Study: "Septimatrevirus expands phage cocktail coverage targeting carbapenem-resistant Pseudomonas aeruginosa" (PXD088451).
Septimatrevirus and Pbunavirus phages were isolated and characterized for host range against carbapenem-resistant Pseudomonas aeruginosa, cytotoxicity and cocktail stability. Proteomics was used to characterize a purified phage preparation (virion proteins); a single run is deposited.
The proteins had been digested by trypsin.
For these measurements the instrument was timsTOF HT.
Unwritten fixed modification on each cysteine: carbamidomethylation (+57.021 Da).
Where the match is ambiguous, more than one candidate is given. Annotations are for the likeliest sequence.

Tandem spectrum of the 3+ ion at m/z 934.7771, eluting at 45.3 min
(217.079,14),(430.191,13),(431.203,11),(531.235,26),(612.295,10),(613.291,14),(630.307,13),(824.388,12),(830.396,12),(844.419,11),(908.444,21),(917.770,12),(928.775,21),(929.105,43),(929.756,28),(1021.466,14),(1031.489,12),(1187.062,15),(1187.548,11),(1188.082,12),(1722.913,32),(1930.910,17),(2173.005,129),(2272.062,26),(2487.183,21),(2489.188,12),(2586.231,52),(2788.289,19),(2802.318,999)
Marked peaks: 844.419 is y16++ | 908.444 is y18++ | 1930.910 is y19+ | 2173.005 is y21+ | 2272.062 is y22+ | 1187.062 is y23++ | 2487.183 is y24+ | 2586.231 is y25+ | 217.079 is b2+ | 430.191 is b4+ | 531.235 is b5+ | 630.307 is b6+ | 1021.466 is y20-NH3++ | 612.295 is b6-H2O+ | 613.291 is b6-NH3+ | 928.775 is precursor-H2O+++ | 929.105 is precursor-NH3+++ | 2802.318 is precursor+
Leading candidate: SEVNTVNQDGALNAGHSTSGVNYQPSR
Certainty: 90%
Chemical formula: C114H180N38O45
Intensity explained: 89%
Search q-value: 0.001
Neutral mass: 2801.309 Da
Order not fixed by the main ion series: S1-E2, N7-Q8, G10-A11, L12-R27